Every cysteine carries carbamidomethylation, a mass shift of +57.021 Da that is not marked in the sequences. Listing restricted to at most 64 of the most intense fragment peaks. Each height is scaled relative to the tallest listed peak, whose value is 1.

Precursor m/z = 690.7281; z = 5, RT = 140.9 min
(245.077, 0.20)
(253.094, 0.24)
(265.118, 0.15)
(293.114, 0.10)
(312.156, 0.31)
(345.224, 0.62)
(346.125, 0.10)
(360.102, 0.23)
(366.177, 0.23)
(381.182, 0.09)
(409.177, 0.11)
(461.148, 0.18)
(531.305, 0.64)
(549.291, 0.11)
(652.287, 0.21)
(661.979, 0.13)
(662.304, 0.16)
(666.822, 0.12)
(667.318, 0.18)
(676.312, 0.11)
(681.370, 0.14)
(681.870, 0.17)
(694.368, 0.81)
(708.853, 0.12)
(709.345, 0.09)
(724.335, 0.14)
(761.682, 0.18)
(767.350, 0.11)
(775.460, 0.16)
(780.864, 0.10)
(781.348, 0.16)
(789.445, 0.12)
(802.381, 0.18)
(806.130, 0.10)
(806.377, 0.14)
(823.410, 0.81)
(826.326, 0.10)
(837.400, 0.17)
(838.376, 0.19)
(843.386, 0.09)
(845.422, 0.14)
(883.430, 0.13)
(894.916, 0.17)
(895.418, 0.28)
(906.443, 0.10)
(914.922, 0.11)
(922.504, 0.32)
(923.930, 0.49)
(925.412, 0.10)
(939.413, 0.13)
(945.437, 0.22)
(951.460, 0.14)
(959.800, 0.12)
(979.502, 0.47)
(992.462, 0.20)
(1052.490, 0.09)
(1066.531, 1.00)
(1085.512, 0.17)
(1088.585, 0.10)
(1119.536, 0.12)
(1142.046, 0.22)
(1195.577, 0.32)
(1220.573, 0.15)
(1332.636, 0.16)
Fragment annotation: int(DE) (245.077), int(DH) (253.094), int(EY-28) (265.118), int(EY) (293.114), b3-18 (312.156), y3 (345.224), int(TDE) (346.125), int(DED) (360.102), int(IDH) (366.177), int(TDED) (461.148), y4 (531.305), y17^3 (661.979), y11^2 (666.822), y11^2 13C (667.318), y5 (694.368), y12^2 (724.335), b14^2 (802.381), y6-17 (806.377), y6 (823.410), b23^3 (843.386), y23^3 (883.430), y15^2 (895.418), b16-18^2 (914.922), b16^2 (923.930), y8 (979.502), y17^2 (992.462), y9 (1066.531), y19^2 (1085.512), y20^2 (1142.046), y10 (1195.577), y11 (1332.636)
Putative peptide: EVTDEDIDHIISVHGWGVDHESGVEYWIGR, probability 0.99
Modifications: none
Formula: C153H221N41O51
Error: +2.3 ppm
Cleavages seen: 17 of 29
From protein: Cathepsin Z-1 (cpz-1, G5EGP8)
Protein's organism: Caenorhabditis elegans
Order not fixed by the main ion series: E1-I7, D8-I10, S12-V13, G17-V18, I28-R30

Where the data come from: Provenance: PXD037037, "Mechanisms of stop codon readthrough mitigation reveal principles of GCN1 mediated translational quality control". Species in the dataset: Caenorhabditis elegans and Homo sapiens. Enzyme: trypsin. Fragmentation: HCD; instrument: Q Exactive HF.